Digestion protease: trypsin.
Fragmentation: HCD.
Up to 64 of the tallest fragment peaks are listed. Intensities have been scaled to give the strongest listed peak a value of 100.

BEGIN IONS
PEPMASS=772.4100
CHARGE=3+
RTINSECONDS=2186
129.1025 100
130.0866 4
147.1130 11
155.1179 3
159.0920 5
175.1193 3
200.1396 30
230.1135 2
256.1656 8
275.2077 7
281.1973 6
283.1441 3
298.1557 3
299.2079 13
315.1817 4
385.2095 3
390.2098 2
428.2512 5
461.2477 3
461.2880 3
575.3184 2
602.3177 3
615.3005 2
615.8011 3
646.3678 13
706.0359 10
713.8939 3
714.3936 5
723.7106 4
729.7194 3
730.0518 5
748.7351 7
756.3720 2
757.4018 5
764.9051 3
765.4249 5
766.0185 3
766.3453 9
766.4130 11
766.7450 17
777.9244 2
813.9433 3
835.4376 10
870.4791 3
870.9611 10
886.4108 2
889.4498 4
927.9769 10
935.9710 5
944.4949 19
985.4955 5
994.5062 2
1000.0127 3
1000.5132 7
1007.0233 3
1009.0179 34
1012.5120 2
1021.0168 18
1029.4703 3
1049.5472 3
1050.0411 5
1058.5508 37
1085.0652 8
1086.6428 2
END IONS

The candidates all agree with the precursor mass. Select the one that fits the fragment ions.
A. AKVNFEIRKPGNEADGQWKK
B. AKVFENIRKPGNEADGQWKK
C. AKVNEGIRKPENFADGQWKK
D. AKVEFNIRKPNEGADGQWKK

Answer: D
Ion matches (b and y): 17 for A, 19 for B, 13 for C and 23 for D.

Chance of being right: 0.90
Peak labels: 129.1025 (y1-18), 130.0866 (y1-17), 147.1130 (y1), 159.0920 (immonium W), 200.1396 (b2), 275.2077 (y2), 281.1973 (b3-18), 299.2079 (b3), 315.1817 (int(WK)), 428.2512 (b4), 461.2880 (y3), 575.3184 (b5), 615.3005 (y11^2), 615.8011 (y11^2 13C), 646.3678 (y5), 706.0359 (y18^3), 713.8939 (b12^2), 748.7351 (y19^3), 757.4018 (y13^2), 766.4130 (precursor-18^3), 766.7450 (precursor-17^3), 777.9244 (b14^2), 813.9433 (y14^2), 835.4376 (b15^2), 870.9611 (y15^2), 889.4498 (y8), 927.9769 (b17^2), 944.4949 (y16^2), 1000.0127 (y17-18^2), 1000.5132 (y17-17^2), 1009.0179 (y17^2), 1012.5120 (b18-17^2), 1021.0168 (b18^2), 1049.5472 (y18-18^2), 1050.0411 (y18-17^2), 1058.5508 (y18^2), 1085.0652 (b19^2), 1086.6428 (b9)